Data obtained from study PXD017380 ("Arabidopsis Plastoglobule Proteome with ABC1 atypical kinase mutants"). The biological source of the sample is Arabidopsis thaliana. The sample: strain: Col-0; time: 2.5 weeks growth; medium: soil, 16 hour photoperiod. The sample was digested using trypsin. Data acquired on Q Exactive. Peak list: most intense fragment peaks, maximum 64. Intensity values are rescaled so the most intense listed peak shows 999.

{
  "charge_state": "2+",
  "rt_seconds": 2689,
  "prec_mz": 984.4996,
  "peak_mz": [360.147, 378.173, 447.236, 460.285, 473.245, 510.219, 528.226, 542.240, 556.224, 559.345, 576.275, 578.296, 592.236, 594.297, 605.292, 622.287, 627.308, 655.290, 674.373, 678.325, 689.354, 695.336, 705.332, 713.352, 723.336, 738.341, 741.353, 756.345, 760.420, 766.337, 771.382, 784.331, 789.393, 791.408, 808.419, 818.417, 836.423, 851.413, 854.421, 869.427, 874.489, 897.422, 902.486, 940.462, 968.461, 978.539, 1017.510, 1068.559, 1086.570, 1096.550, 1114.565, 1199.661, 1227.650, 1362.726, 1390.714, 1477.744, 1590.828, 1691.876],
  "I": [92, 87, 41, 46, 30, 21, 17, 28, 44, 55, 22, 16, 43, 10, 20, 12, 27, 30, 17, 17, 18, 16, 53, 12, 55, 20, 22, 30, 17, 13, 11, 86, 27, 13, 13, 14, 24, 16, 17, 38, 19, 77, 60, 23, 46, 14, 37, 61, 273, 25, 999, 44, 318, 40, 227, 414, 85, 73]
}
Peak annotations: y5 = 559.345, y6 +D = 674.373, y7 +S[Formyl] = 789.393, y8 +L = 902.486, y9 +D = 1017.510, y10 +P = 1114.565, y11 +L = 1227.650, y12 +Y = 1390.714, y13 +S = 1477.744, y14 +L = 1590.828, y15 +T = 1691.876, b6 = 741.353, b7 +L = 854.421, y7-H2O = 771.382, y10-H2O = 1096.550, b4-H2O = 473.245, b6-H2O = 723.336, b7-H2O = 836.423, a6 = 713.352, internal PDLS[Formyl]D = 556.224, internal PDLS[Formyl]DV = 655.290
Proposed peptide: FETLSYLPDLS[Formyl]DVELAK [good, 90%]
Elemental formula: C90H138N18O31
Precursor error: +3.6 ppm
Intensity explained: 64%
Residues the ladder does not order: F1-E2, V13-K17